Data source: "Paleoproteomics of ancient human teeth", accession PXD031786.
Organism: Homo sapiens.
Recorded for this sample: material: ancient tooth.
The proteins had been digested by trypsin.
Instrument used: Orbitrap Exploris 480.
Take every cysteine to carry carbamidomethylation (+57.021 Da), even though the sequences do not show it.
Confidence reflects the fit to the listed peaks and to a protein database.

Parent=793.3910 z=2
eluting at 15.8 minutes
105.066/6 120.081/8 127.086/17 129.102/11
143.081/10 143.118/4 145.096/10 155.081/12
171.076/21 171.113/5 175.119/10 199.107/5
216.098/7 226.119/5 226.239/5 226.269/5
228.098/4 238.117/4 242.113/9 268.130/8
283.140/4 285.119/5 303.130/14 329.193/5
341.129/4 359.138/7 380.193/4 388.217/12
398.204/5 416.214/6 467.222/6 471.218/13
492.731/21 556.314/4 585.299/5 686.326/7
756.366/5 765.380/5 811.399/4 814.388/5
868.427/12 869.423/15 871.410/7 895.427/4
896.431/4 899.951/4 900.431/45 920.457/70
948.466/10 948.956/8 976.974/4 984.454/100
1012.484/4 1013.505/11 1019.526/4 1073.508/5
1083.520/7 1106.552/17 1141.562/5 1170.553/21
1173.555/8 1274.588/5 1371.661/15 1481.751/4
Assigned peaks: 984.454: y10, 920.457: y10-CH4SO, 492.731: y10^2, 171.076: b2-H2O, 1170.553: b13, 1106.552: y12-CH4SO, 303.130: b4, 388.217: a5, 175.119: y1, 242.113: internal-GPS, 268.130: internal-P(+15.99)GP, 216.098: internal-TGG, 359.138: internal-GPM(+15.99)G, 1083.520: y11, 871.410: y9, 416.214: b5, 814.388: y8, 329.193: y3, 398.204: b5-H2O, 285.119: b4-H2O, 1019.526: y11-CH4SO, 228.098: b3-H2O
Interpretation: STGGISVP(+15.99)GPM(+15.99)GPSGPR
Match confidence: 0.50
Competing matches: STGGISVP(+15.99)GP(+15.99)MGPSGPR (0.20); STGGISVP(+15.99)GPMGP(+15.99)SGPR (0.15)
Positional isomers that this scan does not fully resolve.
Neutral mass: 1584.767 Da